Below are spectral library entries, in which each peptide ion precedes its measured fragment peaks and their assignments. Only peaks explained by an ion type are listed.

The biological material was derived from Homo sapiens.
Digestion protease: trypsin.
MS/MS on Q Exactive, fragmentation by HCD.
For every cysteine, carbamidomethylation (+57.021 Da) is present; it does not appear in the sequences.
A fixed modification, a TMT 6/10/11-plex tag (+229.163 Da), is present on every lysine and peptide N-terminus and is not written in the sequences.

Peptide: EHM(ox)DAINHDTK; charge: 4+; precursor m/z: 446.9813
* mz 102.055 intens 3 "E immonium"
* mz 110.072 intens 100 "H immonium"
* mz 230.170 intens 23 "cleaved tag"
* mz 248.640 intens 13 "b2(2+)"
* mz 252.110 intens 4 "internal NH"
* mz 253.094 intens 4 "internal HD"
* mz 322.157 intens 3 "b3(2+)"
* mz 331.218 intens 7 "a1"
* mz 359.213 intens 24 "b1"
* mz 365.209 intens 5 "y4(2+)"
* mz 376.276 intens 23 "y1"
* mz 379.671 intens 22 "b4(2+)"
* mz 413.718 intens 4 "y5-NH3(2+)"
* mz 415.190 intens 10 "b5(2+)"
* mz 422.230 intens 4 "y5(2+)"
* mz 468.278 intens 6 "a2"
* mz 477.324 intens 28 "y2"
* mz 496.273 intens 19 "b2"
* mz 514.292 intens 3 "y7(2+)"
* mz 574.340 intens 5 "y3-H2O"
* mz 592.351 intens 23 "y3"
* mz 694.338 intens 3 "b4-CH4SO"
* mz 729.410 intens 3 "y4"
* mz 765.375 intens 5 "b5-CH4SO"
Probability correct: 0.99

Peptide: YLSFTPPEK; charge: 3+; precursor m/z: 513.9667
* mz 102.055 intens 1 "E immonium"
* mz 120.081 intens 50 "F immonium"
* mz 136.075 intens 3 "Y immonium"
* mz 167.117 intens 2 "internal PP-CO"
* mz 171.112 intens 2 "internal TP-CO"
* mz 181.097 intens 1 "internal TP-H2O"
* mz 195.112 intens 2 "internal PP"
* mz 199.107 intens 6 "internal TP"
* mz 227.102 intens 3 "internal PE"
* mz 230.169 intens 32 "cleaved tag"
* mz 292.683 intens 2 "y3-H2O(2+)"
* mz 301.688 intens 47 "y3(2+)"
* mz 324.154 intens 1 "internal PPE"
* mz 350.215 intens 41 "y4(2+)"
* mz 365.237 intens 10 "a1"
* mz 376.275 intens 37 "y1"
* mz 393.232 intens 31 "b1"
* mz 478.321 intens 6 "a2"
* mz 487.307 intens 5 "y2-H2O"
* mz 505.317 intens 33 "y2"
* mz 506.317 intens 34 "b2"
* mz 565.355 intens 7 "a3"
* mz 575.337 intens 22 "b3-H2O"
* mz 584.357 intens 1 "y3-H2O"
* mz 593.349 intens 65 "b3"
* mz 602.370 intens 100 "y3"
* mz 699.422 intens 23 "y4"
* mz 712.421 intens 17 "a4"
* mz 722.405 intens 11 "b4-H2O"
* mz 740.416 intens 26 "b4"
* mz 813.469 intens 7 "a5"
* mz 823.453 intens 10 "b5-H2O"
* mz 841.464 intens 11 "b5"
Probability correct: 0.99